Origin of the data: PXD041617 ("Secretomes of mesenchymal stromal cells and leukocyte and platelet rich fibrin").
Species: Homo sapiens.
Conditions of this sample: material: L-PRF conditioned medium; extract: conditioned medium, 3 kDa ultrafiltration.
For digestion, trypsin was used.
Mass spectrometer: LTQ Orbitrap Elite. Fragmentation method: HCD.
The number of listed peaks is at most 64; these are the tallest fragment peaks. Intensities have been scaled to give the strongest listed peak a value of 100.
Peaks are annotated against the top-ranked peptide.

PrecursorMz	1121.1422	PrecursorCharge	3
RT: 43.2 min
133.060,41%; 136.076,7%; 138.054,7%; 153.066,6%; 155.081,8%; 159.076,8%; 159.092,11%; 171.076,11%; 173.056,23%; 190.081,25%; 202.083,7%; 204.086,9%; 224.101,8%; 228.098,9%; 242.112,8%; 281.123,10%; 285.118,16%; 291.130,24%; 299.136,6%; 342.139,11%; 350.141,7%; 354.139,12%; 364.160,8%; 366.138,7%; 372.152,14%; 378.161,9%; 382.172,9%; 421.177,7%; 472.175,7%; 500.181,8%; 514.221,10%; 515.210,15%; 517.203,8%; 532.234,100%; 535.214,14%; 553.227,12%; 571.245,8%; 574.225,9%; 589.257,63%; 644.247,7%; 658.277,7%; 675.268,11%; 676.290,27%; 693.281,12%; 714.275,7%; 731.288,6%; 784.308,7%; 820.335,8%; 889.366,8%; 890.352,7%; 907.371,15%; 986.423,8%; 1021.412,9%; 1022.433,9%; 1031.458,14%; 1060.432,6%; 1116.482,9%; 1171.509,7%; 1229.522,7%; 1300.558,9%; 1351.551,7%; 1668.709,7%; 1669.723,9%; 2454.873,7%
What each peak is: 133.06 (y1); 190.08 (y2); 291.13 (y3); 378.16 (y4); 532.23 (y6); 589.26 (y7); 676.29 (y8); 820.34 (y10); 907.37 (y11); 1021.41 (y12); 1351.55 (y15); 202.08 (b3); 553.23 (b6); 1668.71 (b17); 173.06 (y2-NH3); 514.22 (y6-H2O); 515.21 (y6-NH3); 571.25 (y7-H2O); 658.28 (y8-H2O); 889.37 (y11-H2O); 890.35 (y11-NH3); 1022.43 (y22-NH3^2+); 285.12 (b4-H2O); 372.15 (b5-H2O); 535.21 (b6-H2O); 693.28 (b8-H2O); 155.08 (int GP); 159.08 (int GT); 224.10 (int SGP-H2O); 242.11 (int SGP); 281.12 (int NPS-H2O); 299.14 (int NPS); 136.08 (imm. Y); 159.09 (imm. W); 1669.72 (b17 13C)
Ranked matches:
1) GGSTSYGTGSETESPRNPSSAGSWNSGSSGPGSTGN, probability 90%
Modified residues: none; Molecular formula: C133H201N43O60; Calculated monoisotopic mass: 3360.3999 Da; Precursor mass error: +1.5 ppm; Backbone bonds with an ion: 14 of 35; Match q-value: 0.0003; Taxon: Homo sapiens; Measured neutral mass: 3360.405 Da; Termini: one end was not made by the enzyme; Order not shown by the fragments: G1-S3, T4-Y6, G7-N17, P18-A21, G22-W24, G27-S28, P31-G32